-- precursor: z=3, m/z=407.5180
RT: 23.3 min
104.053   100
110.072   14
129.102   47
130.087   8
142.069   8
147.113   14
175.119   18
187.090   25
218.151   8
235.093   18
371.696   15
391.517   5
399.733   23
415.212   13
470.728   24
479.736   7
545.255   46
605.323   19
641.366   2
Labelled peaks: 104.053 imm. M; 110.072 imm. H; 129.102 y1-H2O; 130.087 y1-NH3; 147.113 y1; 218.151 y2; 235.093 a2; 371.696 y7++; 415.212 y8++; 470.728 y9-H2O++; 479.736 y9++; 545.255 y10++; 605.323 y6
Proposed peptide: MMESHGSDKAK, 99%
PTMs: none
Formula: C48H81N15O18S2
Precursor error: -0.3 ppm
Share of listed intensity explained: 81%
Bond coverage: 7 of 10
From protein: Metal-binding protein (PP_5732, A0A140FWT6)
Protein positions: 89-99
Organism: Pseudomonas putida
Order taken from the database: G6-K9

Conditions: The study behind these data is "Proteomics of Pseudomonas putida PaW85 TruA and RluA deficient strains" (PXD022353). The material is from Pseudomonas putida KT2440. Sample details: strain: PaW85 (KT2440 isogenic); material: whole cells; genotype: wild type; medium: M9 glucose + casamino acids; time: mid-log phase. Digest: trypsin. Tandem mass spectra were obtained on LTQ Orbitrap XL.